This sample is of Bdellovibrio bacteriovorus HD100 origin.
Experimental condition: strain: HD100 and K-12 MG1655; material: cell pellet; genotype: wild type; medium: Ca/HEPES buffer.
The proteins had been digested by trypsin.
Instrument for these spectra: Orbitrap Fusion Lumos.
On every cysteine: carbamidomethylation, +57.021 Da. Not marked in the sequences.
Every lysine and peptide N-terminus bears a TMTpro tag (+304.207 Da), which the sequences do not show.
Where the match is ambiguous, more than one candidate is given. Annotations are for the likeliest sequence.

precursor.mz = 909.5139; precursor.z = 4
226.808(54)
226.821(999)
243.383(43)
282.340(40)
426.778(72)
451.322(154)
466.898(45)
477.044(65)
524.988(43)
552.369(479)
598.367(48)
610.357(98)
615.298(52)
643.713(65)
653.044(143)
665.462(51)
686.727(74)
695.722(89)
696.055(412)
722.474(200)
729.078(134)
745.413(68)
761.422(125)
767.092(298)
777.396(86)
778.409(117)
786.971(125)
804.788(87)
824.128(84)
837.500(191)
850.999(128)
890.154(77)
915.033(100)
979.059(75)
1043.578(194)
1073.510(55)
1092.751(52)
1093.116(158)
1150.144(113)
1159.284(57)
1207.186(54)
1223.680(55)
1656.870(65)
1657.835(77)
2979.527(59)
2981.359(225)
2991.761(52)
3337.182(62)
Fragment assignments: y1 = 451.322 | y2 = 552.369 | y3 = 665.462 | y4 = 722.474 | y5 = 837.500 | y9 = 1223.680 | b2^2 = 426.778 | b8^2 = 786.971 | b8^3 = 524.988 | b9^2 = 850.999 | b10^2 = 915.033 | b10^3 = 610.357 | b11^2 = 979.059 | b11^3 = 653.044 | b12^2 = 1043.578 | b12^3 = 696.055 | b13^2 = 1093.116 | b13^3 = 729.078 | b14^2 = 1150.144 | b14^3 = 767.092 | b15^3 = 804.788
Matches:
  KDLLQTHQQQQEVNIGESLDGITK: 0.99
Mods: only the fixed ones; Molecular formula: C139[13C]21H267N37[15N]6O51; Mass error: +3.2 ppm; Share of listed intensity explained: 53%; Source protein: Cell division protein FtsA (ftsA, Q6MIG8); Measured neutral mass: 3634.026 Da